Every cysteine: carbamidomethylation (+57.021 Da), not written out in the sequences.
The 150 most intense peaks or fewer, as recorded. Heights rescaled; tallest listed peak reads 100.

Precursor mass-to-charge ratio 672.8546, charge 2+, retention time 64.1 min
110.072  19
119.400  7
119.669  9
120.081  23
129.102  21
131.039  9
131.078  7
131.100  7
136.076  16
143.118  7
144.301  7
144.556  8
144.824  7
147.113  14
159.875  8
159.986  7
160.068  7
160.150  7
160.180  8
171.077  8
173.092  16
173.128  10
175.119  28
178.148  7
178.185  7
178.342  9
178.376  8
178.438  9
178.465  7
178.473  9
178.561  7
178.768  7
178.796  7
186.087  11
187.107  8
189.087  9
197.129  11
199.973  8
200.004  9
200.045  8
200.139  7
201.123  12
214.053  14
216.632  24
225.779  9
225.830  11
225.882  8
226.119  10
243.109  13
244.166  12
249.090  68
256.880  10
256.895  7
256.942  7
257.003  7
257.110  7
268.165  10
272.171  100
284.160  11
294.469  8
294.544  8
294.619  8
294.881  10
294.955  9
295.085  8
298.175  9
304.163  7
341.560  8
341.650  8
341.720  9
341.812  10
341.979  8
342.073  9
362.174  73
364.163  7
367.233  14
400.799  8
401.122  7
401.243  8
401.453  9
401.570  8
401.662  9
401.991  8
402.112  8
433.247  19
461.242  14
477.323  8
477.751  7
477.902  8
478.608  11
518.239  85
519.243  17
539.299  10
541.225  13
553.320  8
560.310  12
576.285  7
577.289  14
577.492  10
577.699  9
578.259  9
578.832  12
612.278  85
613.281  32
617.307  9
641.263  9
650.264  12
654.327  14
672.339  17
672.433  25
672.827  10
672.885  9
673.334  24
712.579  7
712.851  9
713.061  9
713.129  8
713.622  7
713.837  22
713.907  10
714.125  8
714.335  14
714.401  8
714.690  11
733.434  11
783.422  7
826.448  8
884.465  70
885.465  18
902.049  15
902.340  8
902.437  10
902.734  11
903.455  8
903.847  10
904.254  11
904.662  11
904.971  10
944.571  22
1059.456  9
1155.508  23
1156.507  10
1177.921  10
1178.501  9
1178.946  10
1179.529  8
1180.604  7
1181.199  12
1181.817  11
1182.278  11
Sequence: TM[Oxidation]LVPVAVPGCGK [near certain]
Mods: oxidation on M2; Chemical formula: C58H101N15O17S2; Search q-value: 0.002; From protein: tRNA ligase, phosphodiesterase, fungi (A0A0F7SFJ2); Organism: Phaffia rhodozyma; Neutral mass: 1343.695 Da; Order not fixed by the main ion series: T1-M2, P5-A7, P9-G10, C11-G12
Assigned peaks: y5 = 518.239; b3 = 362.174; y9 = 884.465; b2 = 249.090; y1-H2O = 129.102; a4 = 433.247; y9 iso1 = 885.465; y5 iso1 = 519.243; b4 = 461.242; y1 = 147.113; int VPVA = 367.233; int PVA = 268.165; b3-CH4SO = 298.175; y6 = 617.307; y2-NH3 = 187.107; y3 = 364.163

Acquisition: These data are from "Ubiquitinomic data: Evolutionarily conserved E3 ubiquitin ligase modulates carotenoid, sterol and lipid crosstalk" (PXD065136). In terms of species, the sample is from Phaffia rhodozyma. Proteins were extracted from 12 h cultures in urea buffer, alkylated with iodoacetamide, digested with trypsin and desalted on C18. K-ε-GG peptides were enriched by antibody. Analysis used nanoLC C18 on a Q Exactive HF-X in positive mode, DDA top20 with HCD. Recorded for this sample: strain: CBS 6938; material: cells; time: 12 h culture; extract: K-ε-GG ubiquitin remnant peptide enrichment. enzyme=trypsin. MS/MS on Q Exactive HF-X, fragmentation by HCD.